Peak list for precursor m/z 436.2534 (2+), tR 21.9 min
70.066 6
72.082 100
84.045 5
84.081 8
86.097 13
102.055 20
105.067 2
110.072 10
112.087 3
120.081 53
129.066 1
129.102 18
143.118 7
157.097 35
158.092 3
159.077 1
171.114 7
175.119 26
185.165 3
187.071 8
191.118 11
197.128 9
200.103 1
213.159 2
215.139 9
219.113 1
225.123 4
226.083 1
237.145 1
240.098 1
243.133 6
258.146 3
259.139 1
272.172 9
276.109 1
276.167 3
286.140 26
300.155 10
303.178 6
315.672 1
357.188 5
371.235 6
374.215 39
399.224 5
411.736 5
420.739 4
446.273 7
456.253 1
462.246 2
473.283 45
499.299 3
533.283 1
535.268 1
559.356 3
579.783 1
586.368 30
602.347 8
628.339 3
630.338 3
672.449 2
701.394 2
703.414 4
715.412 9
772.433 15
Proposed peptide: VGELVAQR - high
Modifications: none; Formula: C37H66N12O12; Monoisotopic mass: 870.4923 Da; Mass error: -0.1 ppm; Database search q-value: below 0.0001; Protein: Large ribosomal subunit protein uL18 (rplR, Q0RRQ5); Measured neutral mass: 870.492 Da
Fragment matches: 175.119 -> y1 | 303.178 -> y2 | 374.215 -> y3 | 473.283 -> y4 | 237.145 -> y4^2 | 586.368 -> y5 | 715.412 -> y6 | 772.433 -> y7 | 157.097 -> b2 | 286.140 -> b3 | 399.224 -> b4 | 158.092 -> y1-NH3 | 357.188 -> y3-NH3 | 456.253 -> y4-NH3 | 129.102 -> a2 | 258.146 -> a3 | 143.118 -> int(VA-CO) | 159.077 -> int(GE-CO) | 171.114 -> int(VA) | 185.165 -> int(LV-CO) | 187.071 -> int(GE) | 200.103 -> int(AQ) | 213.159 -> int(LV) | 215.139 -> int(EL-CO) | 225.123 -> int(EL-H2O) | 243.133 -> int(EL) | 300.155 -> int(GEL) | 72.082 -> immonium V | 84.045 -> immonium E-H2O | 86.097 -> immonium L/I | 102.055 -> immonium E | 112.087 -> immonium R-NH3

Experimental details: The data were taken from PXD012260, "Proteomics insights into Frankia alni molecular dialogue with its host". The sample originates from Frankia alni ACN14a. Sample conditions: strain: ACN14a. Proteolytic enzyme: trypsin. Acquisition was done on Q Exactive.